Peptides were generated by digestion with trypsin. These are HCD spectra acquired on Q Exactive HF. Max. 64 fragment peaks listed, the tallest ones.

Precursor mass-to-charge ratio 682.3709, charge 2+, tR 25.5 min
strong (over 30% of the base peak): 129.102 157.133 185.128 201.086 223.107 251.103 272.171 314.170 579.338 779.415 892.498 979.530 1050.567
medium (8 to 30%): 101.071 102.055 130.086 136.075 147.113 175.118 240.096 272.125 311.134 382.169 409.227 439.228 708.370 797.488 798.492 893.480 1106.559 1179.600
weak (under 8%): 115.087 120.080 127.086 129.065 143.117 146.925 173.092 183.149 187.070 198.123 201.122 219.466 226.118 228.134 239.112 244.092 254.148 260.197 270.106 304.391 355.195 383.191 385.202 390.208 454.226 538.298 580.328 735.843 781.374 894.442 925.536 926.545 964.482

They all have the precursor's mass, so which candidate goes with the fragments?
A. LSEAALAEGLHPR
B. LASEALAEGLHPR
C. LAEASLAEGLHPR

C, sequence LAEASLAEGLHPR. Matches among the b and y ions: 9 for A, 10 for B and 14 for C.

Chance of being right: 99%
Peaks accounted for:
102.055 → immonium E
157.133 → a2
173.092 → internal AE-CO
175.118 → y1
185.128 → b2
187.070 → internal EG
201.086 → internal AE
201.122 → internal SL
272.125 → internal AEA
272.171 → y2
314.170 → b3
385.202 → b4
390.208 → y7^2
409.227 → y3
454.226 → b5-H2O
579.338 → y5
708.370 → y6
779.415 → y7
892.498 → y8
979.530 → y9
1050.567 → y10
1179.600 → y11